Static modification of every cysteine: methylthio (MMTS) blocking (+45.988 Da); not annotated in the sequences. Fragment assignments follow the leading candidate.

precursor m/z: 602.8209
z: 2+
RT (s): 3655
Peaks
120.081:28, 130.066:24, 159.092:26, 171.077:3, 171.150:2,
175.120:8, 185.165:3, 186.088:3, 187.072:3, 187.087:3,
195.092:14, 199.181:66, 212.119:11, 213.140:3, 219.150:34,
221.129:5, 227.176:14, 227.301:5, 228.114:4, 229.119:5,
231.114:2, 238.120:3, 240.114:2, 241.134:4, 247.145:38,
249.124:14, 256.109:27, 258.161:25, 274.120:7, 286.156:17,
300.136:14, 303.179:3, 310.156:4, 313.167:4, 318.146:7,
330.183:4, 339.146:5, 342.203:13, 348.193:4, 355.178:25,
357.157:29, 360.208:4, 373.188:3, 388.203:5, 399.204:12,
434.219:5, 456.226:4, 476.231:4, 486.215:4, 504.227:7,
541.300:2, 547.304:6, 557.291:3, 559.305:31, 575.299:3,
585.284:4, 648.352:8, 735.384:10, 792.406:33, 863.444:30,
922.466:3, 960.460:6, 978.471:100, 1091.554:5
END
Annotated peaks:
175.120	y1 +R
303.179	y2 +Q
434.219	y3 +M
547.304	y4 +I
648.352	y5 +T
735.384	y6 +S
792.406	y7 +G
863.444	y8 +A
978.471	y9 +D
1091.554	y10 +I
227.176	b2 +LI
342.203	b3 +D
557.291	b6 +AGS
960.460	y9-H2O
199.181	a2
187.072	internal DA
229.119	internal ID
373.188	internal IMQ
Sequences that fit:
#1 LIDAGSTIMQR [high]
Formula: C50H89N15O17S
Monoisotopic mass: 1203.6282 Da
Matched intensity: 40%
Measured neutral mass: 1203.627 Da

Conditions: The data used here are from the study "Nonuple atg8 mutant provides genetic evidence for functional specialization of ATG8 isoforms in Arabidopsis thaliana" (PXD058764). The origin of the sample is Arabidopsis thaliana. Sample details: strain: Col-0; material: seedlings, 7-day-old; extract: streptavidin pull-down of biotinylated proteins, on-bead trypsin digest. Proteolytic enzyme: trypsin. Run on Orbitrap Exploris 480, fragmented with HCD.